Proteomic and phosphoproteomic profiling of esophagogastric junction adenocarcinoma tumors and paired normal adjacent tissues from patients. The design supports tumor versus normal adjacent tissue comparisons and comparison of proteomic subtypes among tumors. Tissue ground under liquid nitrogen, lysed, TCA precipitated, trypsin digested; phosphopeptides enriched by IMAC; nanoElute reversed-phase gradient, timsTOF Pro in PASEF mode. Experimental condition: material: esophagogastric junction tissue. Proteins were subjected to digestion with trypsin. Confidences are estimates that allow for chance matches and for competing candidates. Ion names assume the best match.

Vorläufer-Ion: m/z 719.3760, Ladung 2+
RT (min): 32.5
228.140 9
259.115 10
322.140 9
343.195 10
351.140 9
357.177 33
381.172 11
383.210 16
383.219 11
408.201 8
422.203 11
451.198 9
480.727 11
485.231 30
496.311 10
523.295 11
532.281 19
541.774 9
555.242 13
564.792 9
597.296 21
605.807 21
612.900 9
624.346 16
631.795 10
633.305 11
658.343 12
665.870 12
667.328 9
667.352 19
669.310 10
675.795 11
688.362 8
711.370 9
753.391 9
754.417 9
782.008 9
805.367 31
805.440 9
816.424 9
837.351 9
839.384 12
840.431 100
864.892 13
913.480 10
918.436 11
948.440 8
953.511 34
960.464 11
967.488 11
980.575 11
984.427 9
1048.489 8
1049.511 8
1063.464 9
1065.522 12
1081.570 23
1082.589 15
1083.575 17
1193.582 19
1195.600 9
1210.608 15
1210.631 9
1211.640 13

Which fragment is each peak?
y(7) at 840.431, y(8) at 953.511, b(3) at 357.177, b(4) at 485.231, y(9) at 1081.570, y(10)-NH3++ at 597.296, y(10)++ at 605.807, b(6)-H2O at 667.352, y(10)-NH3 at 1193.582, y(9)-H2O++ at 532.281, y(5) at 624.346, y(10) at 1210.608, y(3) at 383.219, y(6) at 753.391

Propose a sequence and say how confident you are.
NLEQISEQIHAR, probability 0.99

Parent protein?
SH3 domain-binding protein 5-like (SH3BP5L, Q7L8J4), residues 263 to 274.